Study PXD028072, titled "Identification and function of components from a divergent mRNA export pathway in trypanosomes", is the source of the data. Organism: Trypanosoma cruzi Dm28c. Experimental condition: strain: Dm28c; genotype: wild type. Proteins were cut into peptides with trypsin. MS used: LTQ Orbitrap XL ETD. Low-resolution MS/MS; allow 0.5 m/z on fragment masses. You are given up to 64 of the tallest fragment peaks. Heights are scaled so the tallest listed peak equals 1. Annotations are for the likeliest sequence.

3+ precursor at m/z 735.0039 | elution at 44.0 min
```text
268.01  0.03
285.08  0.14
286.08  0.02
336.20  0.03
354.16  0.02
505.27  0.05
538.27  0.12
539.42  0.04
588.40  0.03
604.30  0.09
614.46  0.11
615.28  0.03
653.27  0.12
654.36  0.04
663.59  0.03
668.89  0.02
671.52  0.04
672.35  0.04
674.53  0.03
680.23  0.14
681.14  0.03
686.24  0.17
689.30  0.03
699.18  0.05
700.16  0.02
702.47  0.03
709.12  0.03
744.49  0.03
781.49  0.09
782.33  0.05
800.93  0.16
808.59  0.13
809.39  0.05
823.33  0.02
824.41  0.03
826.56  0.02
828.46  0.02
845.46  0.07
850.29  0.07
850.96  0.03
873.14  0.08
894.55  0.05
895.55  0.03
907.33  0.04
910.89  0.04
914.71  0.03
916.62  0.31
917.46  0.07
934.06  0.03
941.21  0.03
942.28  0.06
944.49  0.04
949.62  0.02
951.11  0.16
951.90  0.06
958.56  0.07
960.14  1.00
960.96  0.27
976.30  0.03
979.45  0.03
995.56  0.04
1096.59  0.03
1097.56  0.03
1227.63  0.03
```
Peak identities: 538.27 y4; 653.27 y5; 781.49 y6; 894.55 y7; 995.56 y8; 1096.59 y9; 1227.63 y10; 614.46 y10 2+; 808.59 y14 2+; 873.14 y15 2+; 916.62 y16 2+; 960.14 y17 2+; 686.24 y18 3+; 285.08 b2; 976.30 b9; 951.11 y17-H2O 2+; 354.16 b3-H2O; 539.42 y4 isotope; 654.36 y5 isotope; 782.33 y6 isotope; 895.55 y7 isotope
Best candidate: FHSSESGEDMTTLKDYVTR
Confidence in the match: 0.99
Modified residues: none
Elemental formula: C93H143N25O35S
Calculated mass: 2201.9899 Da
Explained intensity: 57%